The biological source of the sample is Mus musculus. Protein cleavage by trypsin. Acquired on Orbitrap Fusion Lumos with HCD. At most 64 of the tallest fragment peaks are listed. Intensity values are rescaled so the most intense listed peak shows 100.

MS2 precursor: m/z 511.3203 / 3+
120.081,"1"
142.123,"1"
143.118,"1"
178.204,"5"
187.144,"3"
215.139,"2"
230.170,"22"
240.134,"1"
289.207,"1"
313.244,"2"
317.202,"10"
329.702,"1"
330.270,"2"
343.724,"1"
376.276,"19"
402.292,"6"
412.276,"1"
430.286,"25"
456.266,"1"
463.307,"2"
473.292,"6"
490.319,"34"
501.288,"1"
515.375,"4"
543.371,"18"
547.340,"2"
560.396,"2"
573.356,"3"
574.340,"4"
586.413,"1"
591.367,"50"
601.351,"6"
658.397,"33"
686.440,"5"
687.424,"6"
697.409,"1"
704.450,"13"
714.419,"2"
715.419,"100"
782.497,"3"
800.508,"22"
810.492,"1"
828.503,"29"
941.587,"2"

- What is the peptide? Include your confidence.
  [TMT6plex]-SLIN[Deamidated]GILTNK[TMT6plex]
Conf.: high

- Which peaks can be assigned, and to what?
  internal LT-28 at 187.144, internal LT at 215.139, tag ion at 230.170, a1 at 289.207, b1 at 317.202, y4-18^2 at 343.724, y1 at 376.276, a2 at 402.292, b2-18 at 412.276, b2 at 430.286, y2-17 at 473.292, y2 at 490.319, a3 at 515.375, b3 at 543.371, y3-18 at 573.356, y3-17 at 574.340, y3 at 591.367, b4 at 658.397, y4-18 at 686.440, y4-17 at 687.424, b5-18 at 697.409, y4 at 704.450, b5 at 715.419, y5-17 at 800.508, b6-18 at 810.492, b6 at 828.503, b7 at 941.587

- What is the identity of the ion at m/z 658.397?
  You are looking at b4 at m/z 658.397, which corresponds to the first 4 residues (SLIN), charge 1+.

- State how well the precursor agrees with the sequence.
  Calc. m/z 511.3202, error +0.2 ppm.

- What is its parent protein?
  17-beta-hydroxysteroid dehydrogenase 13 (Hsd17b13, Q8VCR2), residues 245 to 254.